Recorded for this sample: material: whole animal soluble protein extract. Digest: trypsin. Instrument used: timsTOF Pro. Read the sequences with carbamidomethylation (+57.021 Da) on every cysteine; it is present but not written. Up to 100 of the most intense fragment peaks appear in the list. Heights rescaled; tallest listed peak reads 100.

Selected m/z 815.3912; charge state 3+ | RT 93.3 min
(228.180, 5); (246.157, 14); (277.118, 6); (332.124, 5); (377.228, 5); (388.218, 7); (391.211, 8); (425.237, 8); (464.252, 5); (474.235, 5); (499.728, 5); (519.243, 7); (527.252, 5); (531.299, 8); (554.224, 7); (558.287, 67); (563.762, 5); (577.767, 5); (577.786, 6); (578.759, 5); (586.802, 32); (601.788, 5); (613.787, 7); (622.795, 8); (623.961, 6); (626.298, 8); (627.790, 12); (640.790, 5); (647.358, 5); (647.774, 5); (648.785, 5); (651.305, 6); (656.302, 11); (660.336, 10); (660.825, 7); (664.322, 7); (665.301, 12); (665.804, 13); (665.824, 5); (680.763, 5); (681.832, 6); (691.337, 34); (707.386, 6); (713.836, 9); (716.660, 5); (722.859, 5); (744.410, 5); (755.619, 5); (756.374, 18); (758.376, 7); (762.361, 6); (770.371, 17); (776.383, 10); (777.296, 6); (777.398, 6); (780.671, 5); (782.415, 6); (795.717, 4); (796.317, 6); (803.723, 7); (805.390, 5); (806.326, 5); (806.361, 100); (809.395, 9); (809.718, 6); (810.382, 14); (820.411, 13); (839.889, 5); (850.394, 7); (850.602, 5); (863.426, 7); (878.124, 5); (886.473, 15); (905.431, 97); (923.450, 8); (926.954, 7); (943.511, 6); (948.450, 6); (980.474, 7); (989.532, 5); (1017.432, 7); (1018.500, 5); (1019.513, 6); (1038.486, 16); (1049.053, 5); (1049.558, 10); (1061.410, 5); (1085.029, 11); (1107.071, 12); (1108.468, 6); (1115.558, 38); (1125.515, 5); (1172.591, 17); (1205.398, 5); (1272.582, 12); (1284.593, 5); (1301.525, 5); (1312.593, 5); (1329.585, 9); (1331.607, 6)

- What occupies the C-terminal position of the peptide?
  Arginine (R)

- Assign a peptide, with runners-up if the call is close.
  FELEKEFDSFGPLVDCWVAR
Est. probability: 0.99
Lower-ranked matches: none

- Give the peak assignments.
  246.16  y2
277.12  b2
425.24  int PLVD
519.24  b4
531.30  y4
558.29  y9^2
577.79  y10-H2O^2
586.80  y10^2
627.79  b10-H2O^2
656.30  b11-H2O^2
660.34  y11^2
665.30  b11^2
665.80  b11^2 isotope
691.34  y5
713.84  b12^2
758.38  b6-H2O
770.37  b13^2
776.38  b6
806.36  y6
809.40  precursor-H2O^3
809.72  precursor-NH3^3
905.43  y7
923.45  b7
1018.50  y8
1038.49  b8
1108.47  b9-NH3
1115.56  y9
1125.52  b9
1172.59  y10
1272.58  b10
1312.59  b11-NH3
1329.59  b11

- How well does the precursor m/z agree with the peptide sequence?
  The m/z should be 815.3912 in theory, so the error is 0.0 ppm.

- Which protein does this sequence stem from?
  RRM domain-containing protein (EDS130_LOCUS21436, A0A814R3I1, Adineta ricciae), residues 27 to 46; it is shared, with other genes numbering 5.